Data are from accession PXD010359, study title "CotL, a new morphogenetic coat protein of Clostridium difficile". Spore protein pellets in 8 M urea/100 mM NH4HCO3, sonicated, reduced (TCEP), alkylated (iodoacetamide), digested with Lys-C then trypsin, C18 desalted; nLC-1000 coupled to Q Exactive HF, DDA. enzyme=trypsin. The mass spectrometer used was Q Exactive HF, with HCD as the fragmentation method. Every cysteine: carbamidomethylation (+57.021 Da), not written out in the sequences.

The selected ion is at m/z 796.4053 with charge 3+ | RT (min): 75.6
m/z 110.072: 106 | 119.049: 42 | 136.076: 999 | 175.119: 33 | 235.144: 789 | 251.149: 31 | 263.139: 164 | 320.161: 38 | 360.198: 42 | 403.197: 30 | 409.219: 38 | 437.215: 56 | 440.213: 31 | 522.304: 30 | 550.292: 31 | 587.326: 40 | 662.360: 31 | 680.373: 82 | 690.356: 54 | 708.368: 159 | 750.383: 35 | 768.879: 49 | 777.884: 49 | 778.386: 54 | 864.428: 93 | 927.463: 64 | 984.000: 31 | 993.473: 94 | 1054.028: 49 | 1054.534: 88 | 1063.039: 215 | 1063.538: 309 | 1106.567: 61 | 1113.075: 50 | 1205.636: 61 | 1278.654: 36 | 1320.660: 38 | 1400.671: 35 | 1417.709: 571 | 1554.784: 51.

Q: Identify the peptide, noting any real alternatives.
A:
1. YVGTLGELHPDVIENYNLGQR (0.99)

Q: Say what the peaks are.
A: 110.072 is imm(H) | 136.076 is imm(Y) | 175.119 is y1 | 235.144 is a2 | 251.149 is LH internal | 263.139 is b2 | 320.161 is b3 | 360.198 is y3 | 403.197 is b4-H2O | 437.215 is GELH internal | 587.326 is y5 | 750.383 is y6 | 768.879 is y13-H2O++ | 777.884 is y13++ | 778.386 is y13++ M+1 | 864.428 is y7 | 927.463 is y16++ | 984.000 is y17++ | 993.473 is y8 | 1054.028 is y19-H2O++ | 1054.534 is y19-NH3++ | 1063.039 is y19++ | 1063.538 is y19++ M+1 | 1106.567 is y9 | 1205.636 is y10 | 1320.660 is y11 | 1400.671 is y12-NH3 | 1417.709 is y12 | 1554.784 is y13

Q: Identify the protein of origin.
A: Phenylalanine--tRNA ligase beta subunit (pheT, Q189P6), residues 657 to 677.

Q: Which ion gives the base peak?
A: For m/z 136.076, the assignment is imm(Y): the immonium ion of tyrosine.

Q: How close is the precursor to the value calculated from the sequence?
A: Calculated m/z: 796.4045; error: +1.0 ppm.

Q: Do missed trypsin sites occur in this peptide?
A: None were missed.